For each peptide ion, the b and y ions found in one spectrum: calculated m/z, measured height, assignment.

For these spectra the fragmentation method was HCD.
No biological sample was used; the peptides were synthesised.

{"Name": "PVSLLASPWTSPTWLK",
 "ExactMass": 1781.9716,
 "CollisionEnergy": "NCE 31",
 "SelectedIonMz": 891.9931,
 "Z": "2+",
 "ms2": [[147.113, 18.8, "y1"], [197.128, 56.3, "b2"], [260.197, 14.9, "y2"], [284.160, 100.0, "b3"], [397.245, 80.1, "b4"], [446.276, 6.0, "y3"], [510.329, 37.7, "b5"], [581.366, 22.4, "b6"], [644.377, 79.5, "y5"], [668.398, 16.4, "b7"], [731.409, 8.0, "y6"], [832.456, 9.0, "y7"], [1115.588, 47.2, "y9"], [1202.620, 22.8, "y10"], [1273.658, 23.7, "y11"], [1386.742, 16.5, "y12"]]}

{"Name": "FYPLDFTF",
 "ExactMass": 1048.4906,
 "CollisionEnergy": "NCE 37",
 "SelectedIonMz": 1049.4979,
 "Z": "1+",
 "ms2": [[166.086, 39.1, "y1"], [267.134, 92.8, "y2"], [311.139, 100.0, "b2"], [408.192, 9.6, "b3"], [414.202, 6.5, "y3"], [636.303, 3.4, "b5"], [739.366, 5.9, "y6"]]}

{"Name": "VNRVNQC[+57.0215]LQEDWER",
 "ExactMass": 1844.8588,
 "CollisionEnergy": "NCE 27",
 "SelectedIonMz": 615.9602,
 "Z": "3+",
 "ms2": [[175.119, 12.7, "y1"], [214.119, 4.4, "b2"], [245.624, 0.8, "y3^2"], [292.169, 3.8, "b5^2"], [303.138, 0.7, "y4^2"], [304.162, 9.7, "y2"], [356.198, 24.9, "b6^2"], [370.220, 11.9, "b3"], [431.688, 5.5, "y6^2"], [436.214, 33.4, "b7^2"], [469.288, 12.7, "b4"], [488.230, 4.6, "y7^2"], [490.241, 28.6, "y3"], [492.756, 14.5, "b8^2"], [556.785, 8.4, "b9^2"], [568.245, 4.3, "y8^2"], [583.331, 22.9, "b5"], [605.268, 39.4, "y4"], [621.306, 4.2, "b10^2"], [632.275, 1.6, "y9^2"], [678.820, 1.6, "b11^2"], [689.296, 1.3, "y10^2"], [711.390, 30.6, "b6"], [734.310, 84.1, "y5"], [738.830, 0.5, "y11^2"], [771.860, 0.5, "b12^2"], [816.881, 7.7, "y12^2"], [836.381, 0.7, "b13^2"], [862.369, 100.0, "y6"], [871.420, 30.4, "b7"], [873.902, 14.8, "y13^2"], [975.453, 29.4, "y7"], [984.504, 19.3, "b8"], [1112.563, 2.6, "b9"], [1135.484, 9.6, "y8"], [1263.542, 0.5, "y9"], [1356.632, 0.9, "b11"]]}

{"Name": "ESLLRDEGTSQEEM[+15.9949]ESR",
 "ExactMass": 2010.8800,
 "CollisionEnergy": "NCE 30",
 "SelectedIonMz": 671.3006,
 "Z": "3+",
 "ms2": [[175.119, 19.6, "y1"], [217.082, 15.0, "b2"], [262.151, 40.2, "y2"], [269.618, 5.3, "y4^2"], [330.166, 4.3, "b3"], [334.139, 4.9, "y5^2"], [391.194, 29.3, "y3"], [462.690, 6.2, "y7^2"], [501.249, 6.4, "b9^2"], [506.206, 12.8, "y8^2"], [538.229, 40.4, "y4"], [544.765, 5.3, "b10^2"], [599.351, 6.3, "b5"], [608.794, 5.5, "b11^2"], [667.272, 78.2, "y5"], [673.315, 6.0, "b12^2"], [785.326, 6.8, "y13^2"], [796.314, 100.0, "y6"], [841.868, 18.9, "y14^2"], [843.421, 14.8, "b7"], [898.410, 23.2, "y15^2"], [900.442, 25.3, "b8"], [924.373, 27.7, "y7"], [941.926, 8.2, "y16^2"], [1001.490, 34.0, "b9"], [1011.405, 17.1, "y8"], [1088.522, 17.5, "b10"], [1216.580, 7.6, "b11"]]}

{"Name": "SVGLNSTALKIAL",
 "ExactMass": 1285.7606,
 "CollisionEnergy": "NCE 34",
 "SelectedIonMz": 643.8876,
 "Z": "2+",
 "ms2": [[132.102, 24.3, "y1"], [187.108, 60.1, "b2"], [203.139, 30.2, "y2"], [244.129, 100.0, "b3"], [316.223, 5.1, "y3"], [357.213, 10.2, "b4"], [444.318, 33.4, "y4"], [471.256, 5.9, "b5"], [557.402, 13.3, "y5"], [558.288, 2.0, "b6"], [628.439, 12.2, "y6"], [729.487, 9.2, "y7"], [730.373, 3.8, "b8"], [816.519, 13.5, "y8"], [843.457, 6.0, "b9"], [930.562, 25.6, "y9"], [971.552, 4.8, "b10"], [1043.646, 2.9, "y10"], [1084.636, 10.2, "b11"], [1100.667, 22.0, "y11"], [1155.673, 2.5, "b12"]]}

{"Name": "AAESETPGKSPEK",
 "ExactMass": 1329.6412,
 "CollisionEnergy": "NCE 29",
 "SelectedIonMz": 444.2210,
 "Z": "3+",
 "ms2": [[143.081, 49.3, "b2"], [147.113, 11.8, "y1"], [272.124, 4.3, "b3"], [276.155, 2.3, "y2"], [323.182, 0.5, "y6^2"], [371.708, 38.4, "y7^2"], [373.208, 15.7, "y3"], [422.232, 24.0, "y8^2"], [460.240, 14.3, "y4"], [486.753, 3.9, "y9^2"], [530.269, 42.2, "y10^2"], [594.791, 53.1, "y11^2"], [630.309, 24.6, "y12^2"], [645.357, 11.2, "y6"], [742.409, 100.0, "y7"], [843.457, 17.7, "y8"], [972.500, 5.4, "y9"], [1059.532, 4.7, "y10"]]}

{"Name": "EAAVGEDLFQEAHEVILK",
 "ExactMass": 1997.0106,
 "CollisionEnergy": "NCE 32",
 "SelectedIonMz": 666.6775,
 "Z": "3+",
 "ms2": [[147.113, 21.8, "y1"], [201.087, 32.5, "b2"], [260.197, 29.7, "y2"], [272.124, 35.0, "b3"], [371.193, 3.2, "b4"], [373.281, 13.8, "y3"], [405.248, 1.0, "y7^2"], [472.349, 8.2, "y4"], [533.798, 4.3, "y9^2"], [601.392, 8.5, "y5"], [607.332, 21.0, "y10^2"], [663.874, 12.6, "y11^2"], [721.388, 24.4, "y12^2"], [738.451, 15.0, "y6"], [785.909, 11.8, "y13^2"], [809.488, 18.2, "y7"], [814.420, 100.0, "y14^2"], [863.954, 15.1, "y15^2"], [899.473, 10.5, "y16^2"], [934.991, 2.1, "y17^2"], [938.531, 24.8, "y8"], [1066.589, 24.1, "y9"], [1213.658, 22.0, "y10"], [1441.769, 3.9, "y12"]]}

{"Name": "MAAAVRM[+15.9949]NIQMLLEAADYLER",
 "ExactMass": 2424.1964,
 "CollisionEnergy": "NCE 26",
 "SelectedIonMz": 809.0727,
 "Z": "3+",
 "ms2": [[175.119, 19.6, "y1"], [274.122, 14.3, "b3"], [551.778, 45.0, "b10^2"], [580.309, 16.2, "y4"], [617.299, 84.7, "b11^2"], [673.841, 34.5, "b12^2"], [695.336, 26.5, "y5"], [730.383, 18.4, "b13^2"], [766.373, 51.4, "y6"], [794.904, 15.3, "b14^2"], [837.410, 56.0, "y7"], [966.453, 100.0, "y8"], [974.491, 17.4, "b9"], [1041.030, 12.9, "y17^2"], [1079.537, 52.1, "y9"], [1112.067, 15.5, "y19^2"], [1192.621, 22.1, "y10"], [1233.590, 12.9, "b11"]]}

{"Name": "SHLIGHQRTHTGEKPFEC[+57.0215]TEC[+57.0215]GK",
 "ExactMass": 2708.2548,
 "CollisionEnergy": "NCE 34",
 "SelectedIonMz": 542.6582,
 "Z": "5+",
 "ms2": [[147.113, 15.3, "y1"], [204.134, 22.3, "y2"], [225.098, 100.0, "b2"], [297.631, 2.9, "y5^2"], [323.177, 5.2, "b6^2"], [338.182, 30.9, "b3"], [364.165, 39.9, "y3"], [377.647, 4.6, "y6^2"], [389.876, 8.0, "b10^3"], [451.266, 2.8, "b4"], [485.580, 9.9, "b13^3"], [493.208, 27.1, "y4"], [508.288, 4.5, "b5"], [528.278, 10.1, "b14^3"], [564.228, 14.7, "y9^2"], [584.310, 6.0, "b10^2"], [594.255, 34.6, "y5"], [594.259, 34.6, "y15^3"], [628.276, 5.1, "y10^2"], [688.979, 7.8, "y17^3"], [721.308, 8.8, "y12^2"], [727.866, 13.3, "b13^2"], [753.672, 22.7, "y19^3"], [754.286, 26.2, "y6"], [771.832, 6.5, "y13^2"], [883.328, 11.1, "y7"], [1030.397, 5.9, "y8"], [1127.450, 15.1, "y9"]]}

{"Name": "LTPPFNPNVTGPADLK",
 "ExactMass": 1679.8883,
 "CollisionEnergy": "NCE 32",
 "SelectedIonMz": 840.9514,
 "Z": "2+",
 "ms2": [[147.113, 5.0, "y1"], [215.139, 1.1, "b2"], [260.197, 10.6, "y2"], [375.224, 2.0, "y3"], [446.261, 0.3, "y4"], [506.277, 1.0, "y10^2"], [543.314, 2.3, "y5"], [563.299, 0.5, "y11^2"], [600.335, 4.1, "y6"], [670.356, 0.9, "b6"], [685.359, 4.0, "y13^2"], [701.383, 4.1, "y7"], [733.886, 100.0, "y14^2"], [784.409, 0.6, "y15^2"], [800.451, 0.9, "y8"], [914.494, 1.0, "y9"], [1011.547, 10.8, "y10"], [1125.590, 2.7, "y11"], [1272.658, 2.2, "y12"], [1369.711, 4.1, "y13"], [1466.764, 2.3, "y14"]]}

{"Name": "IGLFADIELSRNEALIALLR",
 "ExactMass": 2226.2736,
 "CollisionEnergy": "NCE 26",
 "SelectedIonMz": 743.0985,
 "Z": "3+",
 "ms2": [[171.113, 4.9, "b2"], [175.119, 2.9, "y1"], [284.197, 21.6, "b3"], [431.265, 6.0, "b4"], [472.324, 5.8, "y4"], [584.862, 4.7, "y10^2"], [585.408, 11.6, "y5"], [628.378, 10.8, "y11^2"], [684.920, 17.9, "y12^2"], [698.492, 11.5, "y6"], [729.883, 4.8, "b13^2"], [749.441, 21.2, "y13^2"], [765.402, 14.1, "b14^2"], [769.529, 4.9, "y7"], [805.983, 21.1, "y14^2"], [863.497, 60.5, "y15^2"], [899.015, 100.0, "y16^2"], [972.540, 98.6, "b9"], [972.549, 98.6, "y17^2"], [1029.091, 10.6, "y18^2"], [1057.602, 51.6, "y19^2"]]}

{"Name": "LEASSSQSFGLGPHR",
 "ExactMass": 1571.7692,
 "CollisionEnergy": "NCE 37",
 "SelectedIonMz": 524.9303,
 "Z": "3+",
 "ms2": [[156.593, 0.9, "y2^2"], [175.119, 35.5, "y1"], [205.119, 3.8, "y3^2"], [233.630, 4.9, "y4^2"], [243.134, 61.9, "b2"], [290.172, 2.5, "y5^2"], [312.178, 6.6, "y2"], [314.171, 8.5, "b3"], [318.682, 4.1, "y6^2"], [401.203, 2.9, "b4"], [409.231, 25.8, "y3"], [435.733, 1.6, "y8^2"], [466.252, 87.7, "y4"], [488.235, 2.4, "b5"], [499.762, 1.6, "y9^2"], [543.278, 4.2, "y10^2"], [575.267, 1.0, "b6"], [579.336, 22.7, "y5"], [586.794, 4.1, "y11^2"], [630.310, 4.9, "y12^2"], [636.358, 100.0, "y6"], [665.829, 3.7, "y13^2"], [703.326, 1.2, "b7"], [730.350, 0.9, "y14^2"], [783.426, 51.5, "y7"], [790.358, 1.7, "b8"], [870.458, 80.0, "y8"], [998.517, 16.0, "y9"], [1085.549, 16.0, "y10"], [1172.581, 8.3, "y11"], [1259.613, 3.7, "y12"]]}

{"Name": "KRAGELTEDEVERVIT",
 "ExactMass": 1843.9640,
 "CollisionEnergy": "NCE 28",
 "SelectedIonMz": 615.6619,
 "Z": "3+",
 "ms2": [[120.066, 28.1, "y1"], [233.150, 12.0, "y2"], [271.656, 1.9, "b5^2"], [285.203, 1.8, "b2"], [328.198, 8.2, "b6^2"], [358.719, 2.3, "y6^2"], [378.722, 11.5, "b7^2"], [443.243, 29.4, "b8^2"], [488.319, 12.4, "y4"], [500.757, 48.6, "b9^2"], [542.305, 12.5, "b5"], [565.278, 42.5, "b10^2"], [614.812, 16.5, "b11^2"], [617.362, 47.5, "y5"], [655.389, 20.1, "b6"], [679.333, 6.0, "b12^2"], [716.430, 41.5, "y6"], [756.436, 10.4, "b7"], [757.384, 49.5, "b13^2"], [806.918, 100.0, "b14^2"], [845.473, 23.4, "y7"], [863.460, 59.8, "b15^2"], [885.479, 11.8, "b8"], [960.500, 38.7, "y8"], [1000.506, 7.9, "b9"], [1089.542, 14.6, "y9"], [1129.548, 7.5, "b10"], [1190.590, 4.8, "y10"]]}